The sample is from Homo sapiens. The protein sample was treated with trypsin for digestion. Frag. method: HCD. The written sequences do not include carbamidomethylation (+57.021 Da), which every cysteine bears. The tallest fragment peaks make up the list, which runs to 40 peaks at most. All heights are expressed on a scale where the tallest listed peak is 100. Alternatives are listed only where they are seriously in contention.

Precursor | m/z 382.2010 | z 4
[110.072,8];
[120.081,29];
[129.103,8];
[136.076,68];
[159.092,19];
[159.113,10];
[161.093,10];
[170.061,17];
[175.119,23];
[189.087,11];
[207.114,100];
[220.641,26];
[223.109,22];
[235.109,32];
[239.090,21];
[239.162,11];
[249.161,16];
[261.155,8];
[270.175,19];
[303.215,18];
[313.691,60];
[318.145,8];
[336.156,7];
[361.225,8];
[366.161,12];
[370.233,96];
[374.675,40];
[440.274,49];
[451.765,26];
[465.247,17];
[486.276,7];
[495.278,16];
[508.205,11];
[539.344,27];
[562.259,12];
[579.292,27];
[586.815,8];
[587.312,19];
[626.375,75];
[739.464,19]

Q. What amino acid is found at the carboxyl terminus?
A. Arginine (R)

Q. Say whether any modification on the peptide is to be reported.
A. The answer is no.

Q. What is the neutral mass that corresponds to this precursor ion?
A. By the relation M = (m/z − 1.00728) × 4, M is 1524.775 Da.

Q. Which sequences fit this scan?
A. SFTSNSYLSVHKR - 99%

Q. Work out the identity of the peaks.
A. 207.114 a2; 370.233 y6++; 626.375 y5; 136.076 Y immonium; 313.691 y5++; 440.274 y3; 235.109 b2; 120.081 F immonium; 539.344 y4; 451.765 y7++; 220.641 y3++; 175.119 y1; 739.464 y6; 270.175 y4++; 303.215 y2; 495.278 y8++; 189.087 internal-TS; 161.093 internal-TS-CO; 586.815 y10-H2O++; 318.145 b3-H2O; 361.225 y6-H2O++; 110.072 H immonium; 486.276 y8-H2O++; 336.156 b3

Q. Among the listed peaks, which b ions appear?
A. b2 and b3.